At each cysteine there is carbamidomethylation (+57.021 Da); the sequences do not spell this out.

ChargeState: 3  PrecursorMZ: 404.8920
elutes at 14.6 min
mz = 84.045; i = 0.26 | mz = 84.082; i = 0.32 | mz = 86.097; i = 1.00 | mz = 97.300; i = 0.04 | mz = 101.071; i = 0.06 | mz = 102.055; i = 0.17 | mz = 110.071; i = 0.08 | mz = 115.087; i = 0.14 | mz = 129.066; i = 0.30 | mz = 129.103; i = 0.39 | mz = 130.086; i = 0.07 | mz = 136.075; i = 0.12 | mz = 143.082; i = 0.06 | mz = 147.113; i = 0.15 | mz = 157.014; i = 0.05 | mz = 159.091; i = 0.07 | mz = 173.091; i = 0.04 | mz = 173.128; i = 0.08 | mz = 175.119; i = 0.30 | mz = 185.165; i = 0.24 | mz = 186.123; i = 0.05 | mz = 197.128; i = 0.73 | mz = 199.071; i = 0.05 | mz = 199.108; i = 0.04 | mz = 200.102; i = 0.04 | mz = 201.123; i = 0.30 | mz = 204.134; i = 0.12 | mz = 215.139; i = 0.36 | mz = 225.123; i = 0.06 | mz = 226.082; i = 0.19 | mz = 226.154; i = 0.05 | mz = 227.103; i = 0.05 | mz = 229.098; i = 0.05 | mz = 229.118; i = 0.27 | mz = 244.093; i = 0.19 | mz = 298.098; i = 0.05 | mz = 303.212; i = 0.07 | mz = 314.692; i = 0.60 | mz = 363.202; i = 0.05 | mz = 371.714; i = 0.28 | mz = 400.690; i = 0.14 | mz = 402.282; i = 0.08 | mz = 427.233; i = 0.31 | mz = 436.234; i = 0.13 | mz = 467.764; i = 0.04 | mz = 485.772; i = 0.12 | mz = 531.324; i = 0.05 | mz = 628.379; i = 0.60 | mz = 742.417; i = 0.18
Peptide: EIVENPEVKR, 99%
Modified residues: none; Elemental formula: C52H89N15O18; Theoretical neutral mass: 1211.6510 Da; Mass error: +2.6 ppm; Cleavages seen: 8 of 9; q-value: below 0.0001; Source protein: Lipopolysaccharide export system ATP-binding protein LptB (CCNA_03714, A0A0H3CCX7); Protein positions: 229-238; Taxon: Caulobacter vibrioides; Residues whose order the peaks leave open: E1-I2
Marked peaks: 86.097 [imm. L/I]; 314.692 [y5 2+]; 628.379 [y5]; 215.139 [a2]; 84.082 [imm. K-NH3]; 427.233 [y7-H2O 2+]; 201.123 [int(VE-CO)]; 175.119 [y1]; 371.714 [y6 2+]; 229.118 [int(VE)]; 84.045 [imm. E-H2O]; 226.082 [int(EN-H2O)]; 244.093 [int(EN)]; 742.417 [y6]; 102.055 [a1]; 436.234 [y7 2+]; 485.772 [y8 2+]; 402.282 [y3]; 303.212 [y2]; 225.123 [b2-H2O]; 227.103 [int(PE)]; 363.202 [y6-NH3 2+]; 531.324 [y4]; 199.108 [int(PE-CO)]

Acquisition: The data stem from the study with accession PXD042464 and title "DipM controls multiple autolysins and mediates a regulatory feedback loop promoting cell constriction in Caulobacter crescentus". The analysed material came from Caulobacter vibrioides. The sample: strain: NA1000 derivative; material: cells; extract: anti-FLAG co-immunoprecipitation after formaldehyde crosslinking. Enzyme: trypsin. Instrument = Q Exactive Plus; fragmentation = HCD.